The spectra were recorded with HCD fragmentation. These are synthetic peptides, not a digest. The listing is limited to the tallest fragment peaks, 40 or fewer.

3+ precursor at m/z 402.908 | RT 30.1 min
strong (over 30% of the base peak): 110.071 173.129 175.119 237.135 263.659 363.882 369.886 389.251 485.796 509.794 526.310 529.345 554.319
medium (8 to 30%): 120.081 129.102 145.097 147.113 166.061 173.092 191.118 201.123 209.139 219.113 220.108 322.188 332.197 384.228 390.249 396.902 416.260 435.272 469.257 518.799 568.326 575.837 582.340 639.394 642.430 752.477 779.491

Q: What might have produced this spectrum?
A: VHAFLIHTLR
Assignment confidence: confident, 99%

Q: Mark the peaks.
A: 110.071: immonium H, 120.081: immonium F, 175.119: y1, 191.118: internal AF-28, 209.139: a2, 219.113: internal AF, 237.135: b2, 263.659: y4(2+), 332.197: internal AFL, 369.886: y9(3+), 389.251: y3, 396.902: p-18(3+), 469.257: internal HAFL, 485.796: y8(2+), 526.310: y4, 554.319: y9(2+), 568.326: b5, 639.394: y5, 752.477: y6